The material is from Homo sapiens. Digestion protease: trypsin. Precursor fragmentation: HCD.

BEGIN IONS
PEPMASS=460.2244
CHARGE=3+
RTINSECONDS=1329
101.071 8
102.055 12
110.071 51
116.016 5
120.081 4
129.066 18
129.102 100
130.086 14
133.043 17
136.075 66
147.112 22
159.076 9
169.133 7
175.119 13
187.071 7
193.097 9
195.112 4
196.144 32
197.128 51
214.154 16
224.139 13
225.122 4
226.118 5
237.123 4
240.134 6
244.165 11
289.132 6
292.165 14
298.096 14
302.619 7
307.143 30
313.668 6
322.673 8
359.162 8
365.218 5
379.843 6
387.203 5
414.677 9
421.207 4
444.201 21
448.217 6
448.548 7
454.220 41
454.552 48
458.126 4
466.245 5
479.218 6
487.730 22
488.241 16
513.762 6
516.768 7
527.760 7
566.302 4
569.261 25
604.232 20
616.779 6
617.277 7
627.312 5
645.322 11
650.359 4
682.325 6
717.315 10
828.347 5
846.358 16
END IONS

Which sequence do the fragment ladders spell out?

Precursor record: m/z 460.2244 | charge 3+ | neutral mass 1377.651 Da.

Reading the y ions from the C-terminus, with water plus a proton (19.018) as the start:
y1 147.112: +128.094 = K
y2 307.143: +160.031 = C(+57.02)
y3 444.201: +137.058 = H
y4 604.232: +160.031 = C(+57.02)
y5 717.315: +113.083 = L/I
y6 846.358: +129.043 = E
Spacing between the final y ion and MH+: 532.30 = a gap (residues unknown)

That gives <gap 532.30>ELC[Carbamidomethyl]HC[Carbamidomethyl]K; these steps do not settle the rest. Read L as L or I.

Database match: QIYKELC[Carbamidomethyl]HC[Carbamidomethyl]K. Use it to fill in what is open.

532.30 = QIYK (calculated 532.301)
Peptide mass: 1377.653 Da (calculated).

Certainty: 99%
Peaks accounted for:
147.112 → y1
307.143 → y2
444.201 → y3
604.232 → y4
302.619 → y4++
717.315 → y5
359.162 → y5++
846.358 → y6
487.730 → y7++
569.261 → y8++
379.843 → y8+++
616.779 → b9++
129.102 → y1-H2O
130.086 → y1-NH3
289.132 → y2-H2O
828.347 → y6-H2O
414.677 → y6-H2O++
479.218 → y7-NH3++
224.139 → b2-H2O
225.122 → b2-NH3
387.203 → b3-H2O
645.322 → b5-NH3
322.673 → b5-H2O++
527.760 → b8-H2O++
101.071 → a1
214.154 → a2
454.220 → parent-H2O+++
454.552 → parent-NH3+++
292.165 → internal-YK
298.096 → internal-C[Carbamidomethyl]H
421.207 → internal-YKE
458.126 → internal-C[Carbamidomethyl]HC[Carbamidomethyl]
102.055 → imm. E
110.071 → imm. H
133.043 → imm. C(cam)
136.075 → imm. Y
617.277 → b9++ isotope